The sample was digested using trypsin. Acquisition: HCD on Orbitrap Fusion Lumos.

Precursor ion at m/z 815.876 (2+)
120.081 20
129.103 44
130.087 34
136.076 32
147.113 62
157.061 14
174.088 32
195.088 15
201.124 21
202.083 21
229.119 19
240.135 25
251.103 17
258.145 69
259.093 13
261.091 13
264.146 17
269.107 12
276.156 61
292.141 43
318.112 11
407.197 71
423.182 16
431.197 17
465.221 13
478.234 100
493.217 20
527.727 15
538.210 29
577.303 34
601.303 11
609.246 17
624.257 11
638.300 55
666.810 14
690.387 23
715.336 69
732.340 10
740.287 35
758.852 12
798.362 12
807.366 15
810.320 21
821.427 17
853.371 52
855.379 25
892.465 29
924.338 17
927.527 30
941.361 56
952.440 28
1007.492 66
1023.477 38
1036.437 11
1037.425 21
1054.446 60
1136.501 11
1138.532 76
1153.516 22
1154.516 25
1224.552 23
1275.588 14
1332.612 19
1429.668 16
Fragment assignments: 147.11 [y1]; 276.16 [y2]; 407.20 [y3]; 478.23 [y4]; 577.30 [y5]; 690.39 [y6]; 821.43 [y7]; 892.47 [y8]; 1007.49 [y9]; 1138.53 [y10]; 1275.59 [y11]; 638.30 [y11++]; 1332.61 [y12]; 666.81 [y12++]; 1429.67 [y13]; 715.34 [y13++]; 758.85 [y14++]; 202.08 [b2]; 493.22 [b5]; 624.26 [b6]; 810.32 [b8]; 941.36 [b9]; 1054.45 [b10]; 527.73 [b10++]; 1153.52 [b11]; 1224.55 [b12]; 129.10 [y1-H2O]; 130.09 [y1-NH3]; 258.15 [y2-H2O]; 924.34 [b9-NH3]; 1036.44 [b10-H2O]; 1037.43 [b10-NH3]; 174.09 [a2]; 465.22 [a5]; 807.37 [p-NH3++]; 195.09 [internal GH]; 261.09 [internal ME]; 269.11 [internal HM]; 292.14 [internal PGH]; 318.11 [internal MDA]; 423.18 [internal PGHM]; 431.20 [internal DAML]; 538.21 [internal PGHMD]; 609.25 [internal PGHMDA]; 1154.52 [b11 isotope]
Best candidate: NSPGHMDAMLVAMEK 0.99
Formula: C67H111N19O22S3; Calculated monoisotopic mass: 1629.7313 Da; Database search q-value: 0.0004; Observed mass: 1629.737 Da; Cleavage: one end was not made by the enzyme